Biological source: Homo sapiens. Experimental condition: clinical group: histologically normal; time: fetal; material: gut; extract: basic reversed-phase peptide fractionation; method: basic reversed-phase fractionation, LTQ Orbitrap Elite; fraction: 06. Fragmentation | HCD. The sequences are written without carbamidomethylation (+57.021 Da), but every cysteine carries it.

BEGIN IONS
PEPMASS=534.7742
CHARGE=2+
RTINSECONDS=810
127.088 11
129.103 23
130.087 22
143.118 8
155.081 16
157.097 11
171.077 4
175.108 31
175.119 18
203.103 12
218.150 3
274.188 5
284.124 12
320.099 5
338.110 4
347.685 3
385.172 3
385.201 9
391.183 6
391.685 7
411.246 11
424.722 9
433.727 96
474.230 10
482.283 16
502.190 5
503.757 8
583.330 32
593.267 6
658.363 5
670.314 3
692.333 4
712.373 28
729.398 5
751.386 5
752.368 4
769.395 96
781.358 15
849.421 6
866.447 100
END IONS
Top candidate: TTPGETAHVR (prob. 99%)
Chemical formula: C44H73N15O16
Calculated mass: 1067.5360 Da
Intensity explained: 78%
Protein: Carboxypeptidase A2 (CPA2, P48052)
Precursor neutral mass: 1067.534 Da
Peak labels: y1 at 175.119, y2 at 274.188, y3 at 411.246, y4 at 482.283, y5 at 583.330, y6 at 712.373, y7 at 769.395, y7²⁺ at 385.201, y8 at 866.447, y8²⁺ at 433.727, b2 at 203.103, y6-H2O²⁺ at 347.685, y7-H2O at 751.386, y7-NH3 at 752.368, y8-NH3 at 849.421, y8-H2O²⁺ at 424.722, a2 at 175.108, int PG-CO at 127.088, int PG at 155.081, int PGE at 284.124, int TPGE at 385.172, int PGETAH at 593.267